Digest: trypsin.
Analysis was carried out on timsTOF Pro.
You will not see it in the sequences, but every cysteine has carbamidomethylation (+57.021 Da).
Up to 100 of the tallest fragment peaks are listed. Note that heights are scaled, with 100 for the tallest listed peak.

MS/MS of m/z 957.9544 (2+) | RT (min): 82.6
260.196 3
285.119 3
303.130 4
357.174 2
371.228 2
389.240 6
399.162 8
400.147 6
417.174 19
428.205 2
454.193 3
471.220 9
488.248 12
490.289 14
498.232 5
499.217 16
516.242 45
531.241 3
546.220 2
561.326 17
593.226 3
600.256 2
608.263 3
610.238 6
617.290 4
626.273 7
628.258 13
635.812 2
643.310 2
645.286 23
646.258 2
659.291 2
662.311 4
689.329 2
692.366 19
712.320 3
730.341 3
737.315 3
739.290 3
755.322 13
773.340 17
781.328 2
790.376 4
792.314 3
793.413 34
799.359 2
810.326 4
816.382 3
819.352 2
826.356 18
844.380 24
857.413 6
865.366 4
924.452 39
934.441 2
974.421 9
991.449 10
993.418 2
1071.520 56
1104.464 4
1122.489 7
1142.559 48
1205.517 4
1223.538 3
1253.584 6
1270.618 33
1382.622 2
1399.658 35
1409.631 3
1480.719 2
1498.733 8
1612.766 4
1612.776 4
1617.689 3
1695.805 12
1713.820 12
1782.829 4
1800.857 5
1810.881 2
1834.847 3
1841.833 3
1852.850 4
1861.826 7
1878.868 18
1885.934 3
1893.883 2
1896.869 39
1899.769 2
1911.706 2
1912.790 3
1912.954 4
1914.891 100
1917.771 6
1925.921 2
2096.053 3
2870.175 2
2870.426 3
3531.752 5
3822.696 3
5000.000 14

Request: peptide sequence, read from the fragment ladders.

The precursor ion (m/z 957.9544, charge 2+) has a neutral mass of 1913.894 Da.

Here is the y series, read from the C-terminus and starting from water plus a proton (19.018):
y2 260.196: +241.178 = a gap that fits K + L/I (order open)
y3 389.240: +129.044 = E
y4 490.289: +101.049 = T
y5 561.326: +71.037 = A
y6 692.366: +131.040 = M
y7 793.413: +101.047 = T
y8 924.452: +131.039 = M
y9 1071.520: +147.068 = F
y10 1142.559: +71.039 = A
y11 1270.618: +128.059 = Q
y12 1399.658: +129.040 = E
y13 1498.733: +99.075 = V
y14 1612.766: +114.033 = N
y15 1713.820: +101.054 = T
y16 1800.857: +87.037 = S
Subtract the last y ion from the whole peptide (MH+): 114.04 = N

Reading from the N-terminal end, the b series starts at a proton (1.007):
b? 303.130: +302.123 = a gap, left open
b? 417.174: +114.044 = N
b? 516.242: +99.068 = V
b? 645.286: +129.044 = E
b? 773.340: +128.054 = Q
b? 844.380: +71.040 = A
b? 991.449: +147.069 = F
b? 1122.489: +131.040 = M
b? 1223.538: +101.049 = T

These steps get as far as NSTNVEQAFMTMATE(241.178 Da), leaving the gaps open.

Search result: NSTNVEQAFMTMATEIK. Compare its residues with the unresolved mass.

241.178 = IK (calculated 241.179)
The whole peptide comes to 1913.886 Da, against 1913.894 measured.

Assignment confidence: 99%
Matched peaks:
mz,ion
260.196,y2
389.240,y3
490.289,y4
561.326,y5
692.366,y6
793.413,y7
924.452,y8
1071.520,y9
1142.559,y10
1270.618,y11
635.812,y11++
1399.658,y12
1498.733,y13
1612.766,y14
1713.820,y15
857.413,y15++
1800.857,y16
303.130,b3
417.174,b4
516.242,b5
645.286,b6
773.340,b7
844.380,b8
991.449,b9
1122.489,b10
1223.538,b11
371.228,y3-H2O
1253.584,y11-NH3
1382.622,y12-NH3
1480.719,y13-H2O
1695.805,y15-H2O
1782.829,y16-H2O
285.119,b3-H2O
399.162,b4-H2O
400.147,b4-NH3
498.232,b5-H2O
499.217,b5-NH3
628.258,b6-NH3
974.421,b9-NH3
1205.517,b11-H2O
488.248,a5
617.290,a6
816.382,a8
1914.891,precursor
357.174,VEQ internal
471.220,NVEQ internal